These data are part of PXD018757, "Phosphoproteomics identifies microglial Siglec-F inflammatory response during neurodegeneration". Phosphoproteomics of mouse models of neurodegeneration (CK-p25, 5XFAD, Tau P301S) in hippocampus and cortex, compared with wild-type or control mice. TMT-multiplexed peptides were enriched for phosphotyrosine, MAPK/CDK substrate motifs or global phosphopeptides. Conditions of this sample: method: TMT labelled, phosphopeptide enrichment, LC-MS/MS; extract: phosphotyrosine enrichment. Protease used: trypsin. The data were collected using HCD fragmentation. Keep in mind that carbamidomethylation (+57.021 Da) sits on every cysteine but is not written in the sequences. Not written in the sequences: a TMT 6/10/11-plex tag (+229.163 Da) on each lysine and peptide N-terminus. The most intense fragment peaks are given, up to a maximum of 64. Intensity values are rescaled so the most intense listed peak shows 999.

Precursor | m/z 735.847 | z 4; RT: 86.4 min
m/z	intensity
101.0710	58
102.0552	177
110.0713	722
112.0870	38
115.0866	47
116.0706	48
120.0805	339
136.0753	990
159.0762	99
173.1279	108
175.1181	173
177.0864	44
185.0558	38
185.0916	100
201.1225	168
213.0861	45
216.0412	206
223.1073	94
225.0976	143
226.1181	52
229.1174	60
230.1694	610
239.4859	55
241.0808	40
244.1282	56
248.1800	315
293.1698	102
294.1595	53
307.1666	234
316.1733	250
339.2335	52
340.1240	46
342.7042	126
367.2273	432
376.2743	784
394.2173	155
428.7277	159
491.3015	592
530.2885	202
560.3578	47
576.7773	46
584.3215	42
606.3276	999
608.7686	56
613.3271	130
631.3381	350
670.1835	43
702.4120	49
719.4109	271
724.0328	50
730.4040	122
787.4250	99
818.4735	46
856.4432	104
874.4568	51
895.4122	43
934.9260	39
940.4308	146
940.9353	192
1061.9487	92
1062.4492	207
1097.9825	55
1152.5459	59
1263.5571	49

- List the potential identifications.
  #1 HYTVGSYDSLTSHSDY[Phospho]VIDDK [secure]

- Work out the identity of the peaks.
  y1 376.2743
y2 491.3015
y3 606.3276
y4 719.4109
y5 818.4735
y8 1263.5571
b1 367.2273
b2 530.2885
b3 631.3381
b3^2 316.1733
b4 730.4040
b5 787.4250
b5^2 394.2173
b6 874.4568
b8 1152.5459
b8^2 576.7773
b15^2 940.4308
b16^2 1061.9487
b3-H2O 613.3271
b3-H2O^2 307.1666
b6-H2O 856.4432
b6-H2O^2 428.7277
a1 339.2335
a4 702.4120
internal TV-CO 173.1279
internal TV 201.1225
internal SH 225.0976
internal VGS-H2O 226.1181
internal ID 229.1174
internal VGS 244.1282
internal HSD 340.1240
H immonium 110.0713
Y immonium 136.0753
Y(ph) immonium 216.0412
cleaved tag 230.1694
b15^2 iso1 940.9353
b16^2 iso1 1062.4492